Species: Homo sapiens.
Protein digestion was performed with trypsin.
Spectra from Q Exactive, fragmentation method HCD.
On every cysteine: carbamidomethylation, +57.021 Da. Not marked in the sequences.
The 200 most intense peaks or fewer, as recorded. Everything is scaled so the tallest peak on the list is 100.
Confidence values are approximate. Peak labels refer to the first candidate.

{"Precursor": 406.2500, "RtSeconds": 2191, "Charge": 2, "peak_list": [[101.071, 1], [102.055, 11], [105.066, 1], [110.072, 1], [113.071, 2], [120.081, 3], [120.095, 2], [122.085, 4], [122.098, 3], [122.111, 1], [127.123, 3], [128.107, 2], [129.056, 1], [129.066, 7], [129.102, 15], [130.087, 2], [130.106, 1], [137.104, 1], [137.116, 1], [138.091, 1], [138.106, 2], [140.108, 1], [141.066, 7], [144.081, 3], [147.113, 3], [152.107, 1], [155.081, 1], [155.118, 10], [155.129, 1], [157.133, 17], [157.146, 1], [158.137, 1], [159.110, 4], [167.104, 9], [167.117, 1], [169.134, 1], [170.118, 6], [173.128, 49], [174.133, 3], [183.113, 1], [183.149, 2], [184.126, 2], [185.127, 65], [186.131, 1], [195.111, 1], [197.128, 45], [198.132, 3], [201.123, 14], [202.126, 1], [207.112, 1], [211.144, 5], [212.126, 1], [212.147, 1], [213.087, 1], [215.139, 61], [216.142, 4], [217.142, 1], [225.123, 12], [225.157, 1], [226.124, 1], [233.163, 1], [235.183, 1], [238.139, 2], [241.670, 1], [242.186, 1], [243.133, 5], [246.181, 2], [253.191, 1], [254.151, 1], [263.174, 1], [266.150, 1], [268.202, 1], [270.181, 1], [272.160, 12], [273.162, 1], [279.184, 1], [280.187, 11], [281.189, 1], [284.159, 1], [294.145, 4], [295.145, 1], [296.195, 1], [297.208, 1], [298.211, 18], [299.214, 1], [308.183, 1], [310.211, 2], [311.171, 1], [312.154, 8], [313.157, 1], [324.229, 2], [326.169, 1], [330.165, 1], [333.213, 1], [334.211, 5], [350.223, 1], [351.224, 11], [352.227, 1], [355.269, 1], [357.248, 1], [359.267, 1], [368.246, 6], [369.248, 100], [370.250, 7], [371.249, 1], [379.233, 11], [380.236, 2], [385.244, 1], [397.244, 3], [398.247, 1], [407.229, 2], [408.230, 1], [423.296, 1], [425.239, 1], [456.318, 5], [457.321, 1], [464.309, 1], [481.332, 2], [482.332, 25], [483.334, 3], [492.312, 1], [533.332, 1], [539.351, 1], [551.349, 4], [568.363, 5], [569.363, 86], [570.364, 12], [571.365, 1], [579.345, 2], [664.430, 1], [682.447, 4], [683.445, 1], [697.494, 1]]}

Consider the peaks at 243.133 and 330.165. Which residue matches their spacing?
Spacing 87.032 -> serine (S), residue mass 87.032.

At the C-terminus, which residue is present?
Arginine, symbol R.

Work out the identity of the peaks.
{"185.127": "y1 +R(+10.01)", "298.211": "y2 +I", "369.248": "y3 +A", "482.332": "y4 +I", "241.670": "y4^2", "569.363": "y5 +S", "682.447": "y6 +L", "243.133": "b2 +EL", "330.165": "b3 +S", "167.117": "y1-H2O", "551.349": "y5-H2O", "664.430": "y6-H2O", "333.213": "y6-NH3^2", "225.123": "b2-H2O", "312.154": "b3-H2O", "425.239": "b4-H2O", "102.055": "a1", "215.139": "a2", "397.244": "prec-H2O^2", "173.128": "int(LS-CO)", "183.113": "int(LS-H2O)", "201.123": "int(LS)", "254.151": "int(SIA-H2O)", "272.160": "int(SIA)", "385.244": "int(LSIA)", "174.133": "int(LS-CO) M+1", "186.131": "y1 M+1", "202.126": "int(LS) M+1", "216.142": "a2 M+1", "273.162": "int(SIA) M+1", "299.214": "y2 M+1", "313.157": "b3-H2O M+1", "370.250": "y3 M+1", "483.334": "y4 M+1", "570.364": "y5 M+1", "571.365": "y5 M+2", "683.445": "y6 M+1"}

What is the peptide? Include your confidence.
1. ELSIAIR(+10.01), probability 0.99